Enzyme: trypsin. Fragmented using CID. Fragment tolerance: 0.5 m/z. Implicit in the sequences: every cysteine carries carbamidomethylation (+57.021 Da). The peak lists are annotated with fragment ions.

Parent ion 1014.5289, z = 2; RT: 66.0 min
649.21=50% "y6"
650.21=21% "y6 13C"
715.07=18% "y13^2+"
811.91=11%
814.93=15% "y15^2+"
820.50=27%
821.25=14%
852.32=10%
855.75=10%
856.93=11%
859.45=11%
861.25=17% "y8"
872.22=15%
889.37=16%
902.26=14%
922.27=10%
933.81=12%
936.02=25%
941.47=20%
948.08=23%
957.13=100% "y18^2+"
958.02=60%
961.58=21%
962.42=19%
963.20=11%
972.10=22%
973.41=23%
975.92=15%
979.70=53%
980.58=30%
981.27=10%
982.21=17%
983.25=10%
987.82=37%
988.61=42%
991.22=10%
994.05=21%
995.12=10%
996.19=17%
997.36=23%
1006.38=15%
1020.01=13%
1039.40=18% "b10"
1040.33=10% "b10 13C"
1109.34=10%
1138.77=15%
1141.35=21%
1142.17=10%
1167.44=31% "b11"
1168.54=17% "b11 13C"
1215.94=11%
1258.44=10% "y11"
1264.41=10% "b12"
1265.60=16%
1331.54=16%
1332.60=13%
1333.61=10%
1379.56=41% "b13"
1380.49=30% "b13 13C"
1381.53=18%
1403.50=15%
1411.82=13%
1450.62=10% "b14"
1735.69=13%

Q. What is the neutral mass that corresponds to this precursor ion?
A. 2027.043 Da = 2 × (m/z − 1.00728).

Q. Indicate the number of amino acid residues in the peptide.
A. The peptide is 19 residues long.

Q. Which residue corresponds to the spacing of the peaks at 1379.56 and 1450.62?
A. gap=71.06; residue=alanine (A); residue mass=71.04

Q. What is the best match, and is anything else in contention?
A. DGLNAEGLLRQPDAGNIFK
Confidence in the match: 99%

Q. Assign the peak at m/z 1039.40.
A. m/z 1039.40 corresponds to b10, i.e. the first 10 residues (DGLNAEGLLR), charge 1+.